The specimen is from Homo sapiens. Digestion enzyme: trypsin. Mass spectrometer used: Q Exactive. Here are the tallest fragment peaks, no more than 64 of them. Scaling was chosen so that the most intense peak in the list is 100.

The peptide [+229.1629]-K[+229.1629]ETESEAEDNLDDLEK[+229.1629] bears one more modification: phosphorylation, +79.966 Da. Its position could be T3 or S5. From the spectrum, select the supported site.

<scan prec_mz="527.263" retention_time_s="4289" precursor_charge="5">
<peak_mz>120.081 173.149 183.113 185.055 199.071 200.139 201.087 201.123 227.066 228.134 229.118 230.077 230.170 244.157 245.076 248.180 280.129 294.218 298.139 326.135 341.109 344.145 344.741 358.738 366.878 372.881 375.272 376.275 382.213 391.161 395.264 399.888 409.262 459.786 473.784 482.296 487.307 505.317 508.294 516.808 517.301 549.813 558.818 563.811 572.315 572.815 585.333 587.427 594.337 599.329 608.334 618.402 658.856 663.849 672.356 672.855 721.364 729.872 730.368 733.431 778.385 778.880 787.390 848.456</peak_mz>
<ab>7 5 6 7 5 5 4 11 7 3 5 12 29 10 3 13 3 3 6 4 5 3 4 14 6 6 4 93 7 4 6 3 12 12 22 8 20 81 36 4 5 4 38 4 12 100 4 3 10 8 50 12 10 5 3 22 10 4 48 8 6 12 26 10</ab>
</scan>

Fits S5, not T3: b3²⁺ at 409.262 and b4²⁺ at 473.784. With the modification at S5, the peptide reads [+229.1629]-K[+229.1629]ETES[+79.9663]EAEDNLDDLEK[+229.1629].

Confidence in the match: firm, 99%
Assignments:
- internal NL-CO, 200.139
- internal EA, 201.087
- internal LD-CO, 201.123
- internal ED-H2O, 227.066
- internal NL, 228.134
- internal LD, 229.118
- internal DN, 230.077
- tag ion, 230.170
- y2-H2O²⁺, 244.157
- internal ED, 245.076
- b1²⁺, 294.218
- internal LDD, 344.145
- b2²⁺, 358.738
- y1, 376.275
- b3²⁺, 409.262
- b4²⁺, 473.784
- y2-H2O, 487.307
- y2, 505.317
- b5-H3PO4²⁺, 508.294
- b6-H3PO4²⁺, 572.815
- b1, 587.427
- b7-H3PO4²⁺, 608.334
- y3, 618.402
- b8-H3PO4²⁺, 672.855
- b9-H3PO4²⁺, 730.368
- y4, 733.431
- b10-H3PO4²⁺, 787.390
- y5, 848.456